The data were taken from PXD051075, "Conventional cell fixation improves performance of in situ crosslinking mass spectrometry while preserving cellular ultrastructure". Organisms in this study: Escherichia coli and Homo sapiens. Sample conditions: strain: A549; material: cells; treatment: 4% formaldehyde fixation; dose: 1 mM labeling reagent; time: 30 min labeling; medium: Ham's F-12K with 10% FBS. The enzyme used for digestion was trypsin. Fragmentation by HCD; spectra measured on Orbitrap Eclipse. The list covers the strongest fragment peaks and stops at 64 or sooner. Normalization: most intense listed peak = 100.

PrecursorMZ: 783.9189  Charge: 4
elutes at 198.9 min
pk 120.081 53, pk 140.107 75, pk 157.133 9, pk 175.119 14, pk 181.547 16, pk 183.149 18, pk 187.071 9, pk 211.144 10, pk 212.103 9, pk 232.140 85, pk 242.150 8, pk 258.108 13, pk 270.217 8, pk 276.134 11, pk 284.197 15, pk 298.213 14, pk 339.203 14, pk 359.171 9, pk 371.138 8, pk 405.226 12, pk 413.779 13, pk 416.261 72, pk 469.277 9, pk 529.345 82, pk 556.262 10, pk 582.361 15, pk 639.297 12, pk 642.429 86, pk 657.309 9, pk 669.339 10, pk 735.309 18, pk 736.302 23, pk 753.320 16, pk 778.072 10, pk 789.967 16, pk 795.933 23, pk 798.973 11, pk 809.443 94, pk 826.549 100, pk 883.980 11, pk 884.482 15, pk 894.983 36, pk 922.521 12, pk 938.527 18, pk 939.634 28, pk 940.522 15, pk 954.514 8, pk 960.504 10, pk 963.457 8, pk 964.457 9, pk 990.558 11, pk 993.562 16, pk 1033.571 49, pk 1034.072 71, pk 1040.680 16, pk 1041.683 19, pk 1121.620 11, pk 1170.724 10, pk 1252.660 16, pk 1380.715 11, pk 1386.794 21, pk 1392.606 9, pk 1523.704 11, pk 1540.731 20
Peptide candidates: {"LLQNILDAGFQMPTPIQMQAIPVMLHGR": 0.99}
Calculated monoisotopic mass: 3131.6446 Da
Matched intensity: 31%
Residues whose order the peaks leave open: L1-N4, L6-G9, F10-Q11, P13-T14, P15-I16, P22-H26
Annotation: y1 = 175.119, y2 = 232.140, y7 = 809.443, y7++ = 405.226, y8 = 922.521, y9 = 993.562, y10 = 1121.620, y11 = 1252.660, y12 = 1380.715, y14++ = 795.933, y16++ = 894.983, y17++ = 960.504, b4 = 469.277, b5 = 582.361, b9 = 938.527, int. AGF = 276.134, int. PIQ = 339.203, int. PIQMQA = 669.339, F immonium = 120.081